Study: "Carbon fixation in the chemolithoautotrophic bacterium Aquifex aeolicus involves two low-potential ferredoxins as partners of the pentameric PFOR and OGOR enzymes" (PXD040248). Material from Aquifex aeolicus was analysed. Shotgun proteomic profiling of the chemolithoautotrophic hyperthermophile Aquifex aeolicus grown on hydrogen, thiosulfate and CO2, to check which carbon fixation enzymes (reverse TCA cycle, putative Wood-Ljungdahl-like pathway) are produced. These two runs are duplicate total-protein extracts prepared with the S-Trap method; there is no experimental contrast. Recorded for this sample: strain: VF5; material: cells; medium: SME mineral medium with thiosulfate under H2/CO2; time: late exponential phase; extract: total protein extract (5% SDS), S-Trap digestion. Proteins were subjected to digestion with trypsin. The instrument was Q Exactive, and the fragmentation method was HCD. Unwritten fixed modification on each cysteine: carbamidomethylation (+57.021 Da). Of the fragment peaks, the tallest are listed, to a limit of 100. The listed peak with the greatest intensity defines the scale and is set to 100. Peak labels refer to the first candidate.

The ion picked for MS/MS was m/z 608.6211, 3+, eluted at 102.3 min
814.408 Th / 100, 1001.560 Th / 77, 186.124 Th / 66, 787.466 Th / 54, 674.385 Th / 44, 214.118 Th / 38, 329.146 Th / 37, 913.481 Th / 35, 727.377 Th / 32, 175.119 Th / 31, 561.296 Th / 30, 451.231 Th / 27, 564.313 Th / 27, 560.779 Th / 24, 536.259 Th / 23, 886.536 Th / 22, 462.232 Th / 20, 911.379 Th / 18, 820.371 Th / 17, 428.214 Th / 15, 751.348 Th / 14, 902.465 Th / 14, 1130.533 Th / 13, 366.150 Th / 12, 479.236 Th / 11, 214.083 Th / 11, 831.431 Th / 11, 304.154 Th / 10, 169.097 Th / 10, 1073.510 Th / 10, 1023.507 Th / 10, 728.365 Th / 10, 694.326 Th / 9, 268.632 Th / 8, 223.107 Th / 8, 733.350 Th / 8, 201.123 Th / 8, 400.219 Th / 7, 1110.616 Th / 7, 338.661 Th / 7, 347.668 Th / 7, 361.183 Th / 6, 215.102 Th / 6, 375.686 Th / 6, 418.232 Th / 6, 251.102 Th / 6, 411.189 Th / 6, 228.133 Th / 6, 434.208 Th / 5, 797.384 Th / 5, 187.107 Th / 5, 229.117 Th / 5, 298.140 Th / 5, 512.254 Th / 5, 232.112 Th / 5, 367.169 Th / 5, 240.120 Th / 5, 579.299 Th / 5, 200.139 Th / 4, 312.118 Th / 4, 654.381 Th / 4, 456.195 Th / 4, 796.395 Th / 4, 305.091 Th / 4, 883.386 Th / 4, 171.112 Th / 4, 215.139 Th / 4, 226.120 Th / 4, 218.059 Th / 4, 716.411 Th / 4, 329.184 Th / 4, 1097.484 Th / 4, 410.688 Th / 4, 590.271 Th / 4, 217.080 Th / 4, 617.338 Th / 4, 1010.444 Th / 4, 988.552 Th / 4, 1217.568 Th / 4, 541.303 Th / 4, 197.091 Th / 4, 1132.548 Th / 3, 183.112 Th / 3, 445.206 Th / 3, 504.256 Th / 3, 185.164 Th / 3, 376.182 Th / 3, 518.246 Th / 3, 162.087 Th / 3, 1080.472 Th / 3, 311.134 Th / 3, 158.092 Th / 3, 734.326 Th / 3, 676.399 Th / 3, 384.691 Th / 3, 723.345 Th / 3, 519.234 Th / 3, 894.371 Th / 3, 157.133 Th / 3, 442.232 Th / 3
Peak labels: [(814.408, "y6"), (913.481, "y7"), (727.377, "y5"), (175.119, "y1"), (451.231, "y3"), (564.313, "y4"), (536.259, "b6"), (911.379, "b10"), (751.348, "b9"), (1130.533, "y9"), (366.150, "b4"), (479.236, "b5"), (304.154, "b7^2+"), (1073.510, "y8"), (694.326, "b8"), (268.632, "b6^2+"), (338.661, "b8-H2O^2+"), (347.668, "b8^2+"), (434.208, "y3-NH3"), (797.384, "y6-NH3"), (367.169, "b9-H2O^2+"), (240.120, "b5^2+"), (456.195, "b10^2+"), (796.395, "y6-H2O"), (305.091, "int SGC"), (883.386, "a10"), (226.120, "y3^2+"), (329.184, "int LGAS"), (1097.484, "b12"), (590.271, "b7-NH3"), (1010.444, "b11"), (1217.568, "y10"), (376.182, "b9^2+"), (518.246, "b6-H2O"), (158.092, "y1-NH3"), (734.326, "b9-NH3"), (519.234, "b6-NH3")]
Rank 1: HGGNLGASGCVSYLFER
Match confidence: 0.99
Other candidates: nothing close
PTMs: only the fixed ones
Formula: C78H118N24O25S
Mass error: -0.3 ppm
Explained intensity: 40%
Protein match: Probable transcriptional regulatory protein aq_1575 (aq_1575, O67517)
Location: 120-136
Observed mass: 1822.841 Da
Probable second peptide in the scan: NVDVILVTADR (2+), giving b2 214.118, b3 329.146, y3 361.183, b4 428.214, y4 462.232, y5 561.296, b6 654.381, y6 674.385, y7 787.466, y8 886.536, y9 1001.560